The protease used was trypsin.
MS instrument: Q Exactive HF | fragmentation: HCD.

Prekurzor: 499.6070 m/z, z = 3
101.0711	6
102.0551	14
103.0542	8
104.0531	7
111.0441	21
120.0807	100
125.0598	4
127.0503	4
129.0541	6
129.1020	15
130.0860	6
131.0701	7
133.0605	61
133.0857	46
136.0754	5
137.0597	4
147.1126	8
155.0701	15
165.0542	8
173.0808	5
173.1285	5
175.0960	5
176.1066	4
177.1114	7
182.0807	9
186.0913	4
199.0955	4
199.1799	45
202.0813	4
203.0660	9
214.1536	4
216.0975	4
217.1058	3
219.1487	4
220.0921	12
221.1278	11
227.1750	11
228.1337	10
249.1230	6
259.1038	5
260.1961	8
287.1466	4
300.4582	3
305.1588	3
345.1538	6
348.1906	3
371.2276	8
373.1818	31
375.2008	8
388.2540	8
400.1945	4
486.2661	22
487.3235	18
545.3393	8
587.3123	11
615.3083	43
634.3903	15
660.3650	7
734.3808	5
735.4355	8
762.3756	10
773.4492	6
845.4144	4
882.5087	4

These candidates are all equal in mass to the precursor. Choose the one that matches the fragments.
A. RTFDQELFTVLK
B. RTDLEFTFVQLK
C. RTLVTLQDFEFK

B, that is, RTDLEFTFVQLK. Totals of matched b and y ions: 2 for A, 11 for B and 1 for C.

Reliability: near certain
Explained peaks:
immonium F: 120.0807
b5: 615.3083
b3: 373.1818
b4: 486.2661
y4: 487.3235
y1-H2O: 129.1020
y5: 634.3903
immonium E: 102.0551
a5: 587.3123
b6: 762.3756
internal-FVQ: 375.2008
y3-NH3: 371.2276
y6: 735.4355
y1: 147.1126
y2: 260.1961
y3: 388.2540
immonium Q: 101.0711
y1-NH3: 130.0860
a6: 734.3808
y7: 882.5087
b7-H2O: 845.4144
internal-TFV: 348.1906